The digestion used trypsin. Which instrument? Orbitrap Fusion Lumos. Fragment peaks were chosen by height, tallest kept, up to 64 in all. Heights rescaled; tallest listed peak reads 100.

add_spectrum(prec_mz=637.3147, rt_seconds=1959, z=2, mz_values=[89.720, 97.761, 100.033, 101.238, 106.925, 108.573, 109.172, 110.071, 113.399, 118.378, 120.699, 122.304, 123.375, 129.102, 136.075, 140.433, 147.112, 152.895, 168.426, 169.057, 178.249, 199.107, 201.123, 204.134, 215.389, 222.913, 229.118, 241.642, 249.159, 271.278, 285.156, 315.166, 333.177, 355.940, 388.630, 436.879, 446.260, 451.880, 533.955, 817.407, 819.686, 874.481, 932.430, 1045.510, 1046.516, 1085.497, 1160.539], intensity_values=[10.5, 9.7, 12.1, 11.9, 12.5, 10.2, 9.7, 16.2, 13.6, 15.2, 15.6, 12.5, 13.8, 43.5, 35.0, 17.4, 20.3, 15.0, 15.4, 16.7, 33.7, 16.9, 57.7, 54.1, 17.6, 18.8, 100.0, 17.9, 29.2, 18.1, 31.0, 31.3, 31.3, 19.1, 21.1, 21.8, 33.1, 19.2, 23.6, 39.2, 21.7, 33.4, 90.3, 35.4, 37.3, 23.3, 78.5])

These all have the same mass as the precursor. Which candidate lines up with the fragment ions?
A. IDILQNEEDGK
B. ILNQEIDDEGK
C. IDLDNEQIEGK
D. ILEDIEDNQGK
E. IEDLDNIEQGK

C.

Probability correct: 0.99
Fragment ions: 147.112 = y1+, 204.134 = y2+, 333.177 = y3+, 446.260 = y4+, 817.407 = y7+, 932.430 = y8+, 1045.510 = y9+, 1160.539 = y10+, 229.118 = b2+, 129.102 = y1-H2O+, 315.166 = y3-H2O+, 201.123 = a2+, 1046.516 = y9+ iso1